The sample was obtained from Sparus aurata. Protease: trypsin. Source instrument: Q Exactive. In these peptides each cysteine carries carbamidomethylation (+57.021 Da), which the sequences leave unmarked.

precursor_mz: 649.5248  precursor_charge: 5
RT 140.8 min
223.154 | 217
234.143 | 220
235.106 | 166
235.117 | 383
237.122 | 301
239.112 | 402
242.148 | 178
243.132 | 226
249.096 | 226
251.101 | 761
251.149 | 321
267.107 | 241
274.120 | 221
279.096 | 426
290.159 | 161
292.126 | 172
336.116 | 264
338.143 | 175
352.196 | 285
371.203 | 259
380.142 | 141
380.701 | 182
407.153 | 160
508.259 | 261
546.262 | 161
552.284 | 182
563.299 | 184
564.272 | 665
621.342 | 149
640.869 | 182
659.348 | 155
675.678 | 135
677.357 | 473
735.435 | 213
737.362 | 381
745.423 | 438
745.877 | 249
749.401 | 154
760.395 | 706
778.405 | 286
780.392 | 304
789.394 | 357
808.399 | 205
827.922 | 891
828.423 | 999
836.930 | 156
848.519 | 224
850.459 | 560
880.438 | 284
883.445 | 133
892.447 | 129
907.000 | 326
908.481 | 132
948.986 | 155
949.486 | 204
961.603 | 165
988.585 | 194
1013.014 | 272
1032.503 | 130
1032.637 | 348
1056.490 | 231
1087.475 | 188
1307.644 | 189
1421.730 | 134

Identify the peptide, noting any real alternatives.
1) HTLPDLTYDYGALEPHINAEIMQLHHSK: secure

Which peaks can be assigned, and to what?
| m/z | ion |
|---|---|
| 234.14 | y(2) |
| 371.20 | y(3) |
| 508.26 | y(4) |
| 621.34 | y(5) |
| 749.40 | y(6) |
| 880.44 | y(7) |
| 1307.64 | y(11) |
| 827.92 | y(14)(2+) |
| 552.28 | y(14)(3+) |
| 892.45 | y(15)(2+) |
| 948.99 | y(16)(2+) |
| 1013.01 | y(18)(2+) |
| 675.68 | y(18)(3+) |
| 239.11 | b(2) |
| 352.20 | b(3) |
| 564.27 | b(5) |
| 677.36 | b(6) |
| 778.41 | b(7) |
| 1056.49 | b(9) |
| 883.45 | y(15)-H2O(2+) |
| 546.26 | b(5)-H2O |
| 659.35 | b(6)-H2O |
| 760.40 | b(7)-H2O |
| 380.70 | b(7)-H2O(2+) |
| 242.15 | GAL internal |
| 292.13 | YGA internal |
| 336.12 | DYG internal |
| 380.14 | TYD internal |
| 407.15 | DYGA internal |
| 828.42 | y(14)(2+) isotope |
| 949.49 | y(16)(2+) isotope |

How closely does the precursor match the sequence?
The deviation from the calculated m/z of 649.5237 is +1.8 ppm.

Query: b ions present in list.
b2, b3, b5, b6, b7 and b9.

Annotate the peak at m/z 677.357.
Identity of m/z 677.357: b(6) - the first 6 residues (HTLPDL), charge 1+.

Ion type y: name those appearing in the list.
y2, y3, y4, y5, y6, y7, y11, y14, y15, y16 and y18.